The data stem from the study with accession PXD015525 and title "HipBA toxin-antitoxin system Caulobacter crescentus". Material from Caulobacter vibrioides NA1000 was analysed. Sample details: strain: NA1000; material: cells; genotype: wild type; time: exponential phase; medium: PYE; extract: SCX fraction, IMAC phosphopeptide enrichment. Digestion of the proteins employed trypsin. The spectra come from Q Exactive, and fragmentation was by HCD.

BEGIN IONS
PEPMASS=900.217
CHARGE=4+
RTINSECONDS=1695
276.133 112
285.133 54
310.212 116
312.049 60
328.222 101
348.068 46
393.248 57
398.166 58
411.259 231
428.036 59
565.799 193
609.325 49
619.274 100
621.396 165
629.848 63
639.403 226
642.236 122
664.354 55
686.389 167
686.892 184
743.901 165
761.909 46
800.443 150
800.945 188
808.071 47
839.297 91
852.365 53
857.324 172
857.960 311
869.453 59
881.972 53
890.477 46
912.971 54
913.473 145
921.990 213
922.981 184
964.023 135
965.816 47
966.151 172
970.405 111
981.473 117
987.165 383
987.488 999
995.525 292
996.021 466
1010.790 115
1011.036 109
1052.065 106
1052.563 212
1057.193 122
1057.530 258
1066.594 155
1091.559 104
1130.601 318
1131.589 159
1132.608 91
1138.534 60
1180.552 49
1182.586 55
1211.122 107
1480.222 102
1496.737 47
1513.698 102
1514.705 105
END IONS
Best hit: LLTTPLPGQDEDSQLFQDLDLKPM(ox)GGAVRVEAK
Posterior probability: 90%
Modified residues: oxidation on M24; Monoisotopic mass: 3596.8396 Da; Protein match: Biotin synthase (bioB, B8H640); Protein positions: 300-332; Taxon: Caulobacter vibrioides
Ions assigned: 310.212 is b3-H2O, 328.222 is b3, 398.166 is internal PGQD, 411.259 is b4-H2O, 565.799 is y11++, 621.396 is b6-H2O, 629.848 is y12++, 639.403 is b6, 642.236 is internal PGQDED, 686.389 is y13++, 686.892 is y13++ isotope, 743.901 is y14++, 800.443 is y15++, 800.945 is y15++ isotope, 857.960 is y16++, 912.971 is y17-H2O++, 913.473 is y17-NH3++, 921.990 is y17++, 987.165 is y27+++, 995.525 is y18++, 996.021 is y18++ isotope, 1052.065 is y19++, 1052.563 is y19++ isotope, 1057.193 is y29+++, 1057.530 is y29+++ isotope, 1066.594 is y11-CH4SO, 1130.601 is y11, 1480.222 is y27++